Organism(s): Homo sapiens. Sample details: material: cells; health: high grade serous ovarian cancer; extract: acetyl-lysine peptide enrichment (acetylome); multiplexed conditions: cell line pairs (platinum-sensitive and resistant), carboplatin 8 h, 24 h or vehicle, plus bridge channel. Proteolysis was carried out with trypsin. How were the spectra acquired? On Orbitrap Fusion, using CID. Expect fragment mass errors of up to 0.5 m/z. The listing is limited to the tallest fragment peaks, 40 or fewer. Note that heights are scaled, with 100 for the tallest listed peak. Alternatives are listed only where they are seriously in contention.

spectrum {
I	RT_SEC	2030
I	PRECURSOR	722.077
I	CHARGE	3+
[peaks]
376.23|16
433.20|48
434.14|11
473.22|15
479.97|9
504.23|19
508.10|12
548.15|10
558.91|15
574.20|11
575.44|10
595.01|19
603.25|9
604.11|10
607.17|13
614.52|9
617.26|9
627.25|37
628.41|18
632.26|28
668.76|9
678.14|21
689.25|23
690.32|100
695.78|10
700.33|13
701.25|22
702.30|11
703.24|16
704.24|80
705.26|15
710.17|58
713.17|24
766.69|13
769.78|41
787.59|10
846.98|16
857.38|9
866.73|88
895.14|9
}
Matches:
1. [+229.1629]-GAAPTPPGK[+42.0106]TGPSAAQAGK[+229.1629] (99%)
Modifications: a TMT 6/10/11-plex tag on the N-terminus, acetylation on K9 and a TMT 6/10/11-plex tag on K19
Molecular formula: C89[13C]8H160N24[15N]2O29
Intensity explained: 40%
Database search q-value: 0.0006
Source protein: Treacle protein (TCOF1, Q13428)
Residues: 910-928
Protein's organism: Homo sapiens
Measured neutral mass: 2163.209 Da
Labelled peaks: y1 at 376.23; y2 at 433.20; y2 isotope at 434.14; y3 at 504.23; y10²⁺ at 558.91; b5 at 627.25; b5 isotope at 628.41; y4 at 632.26; b13²⁺ at 695.78; y5 at 703.24; y14²⁺ at 769.78; b17-H2O²⁺ at 857.38; b17²⁺ at 866.73; b18²⁺ or y17-H2O²⁺ at 895.14